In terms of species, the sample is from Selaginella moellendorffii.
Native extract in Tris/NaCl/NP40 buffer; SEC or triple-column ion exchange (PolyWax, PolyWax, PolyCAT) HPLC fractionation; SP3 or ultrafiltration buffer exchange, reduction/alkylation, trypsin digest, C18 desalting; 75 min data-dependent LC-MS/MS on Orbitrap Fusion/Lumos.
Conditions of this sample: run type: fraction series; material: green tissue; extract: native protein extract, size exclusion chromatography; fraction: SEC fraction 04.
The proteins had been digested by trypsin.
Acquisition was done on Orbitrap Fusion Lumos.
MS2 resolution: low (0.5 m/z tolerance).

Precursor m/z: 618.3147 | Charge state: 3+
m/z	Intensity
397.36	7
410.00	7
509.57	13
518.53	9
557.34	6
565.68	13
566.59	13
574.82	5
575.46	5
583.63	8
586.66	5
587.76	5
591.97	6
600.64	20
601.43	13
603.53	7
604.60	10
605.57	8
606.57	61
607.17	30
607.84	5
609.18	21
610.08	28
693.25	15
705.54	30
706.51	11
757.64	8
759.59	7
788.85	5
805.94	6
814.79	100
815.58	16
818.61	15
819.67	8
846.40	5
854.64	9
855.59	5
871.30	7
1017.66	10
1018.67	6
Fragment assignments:
- 604.60: y5
- 705.54: y6
- 818.61: y7
- 410.00: y7(2+)
- 805.94: y14(2+)
- 518.53: b9(2+)
- 1017.66: b9-H2O
- 509.57: b9-H2O(2+)
- 706.51: y6 M+1
- 819.67: y7 M+1
- 1018.67: b9-H2O M+1
First choice: ELDKNNTGYLTTNEIK
Chance of being right: 90%
Elemental formula: C79H129N21O30 | Precursor mass error: +0.5 ppm | Matched intensity: 22% | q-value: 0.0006 | Neutral mass: 1851.922 Da | Residues whose order the peaks leave open: E1-L2, D3-Y9, T12-K16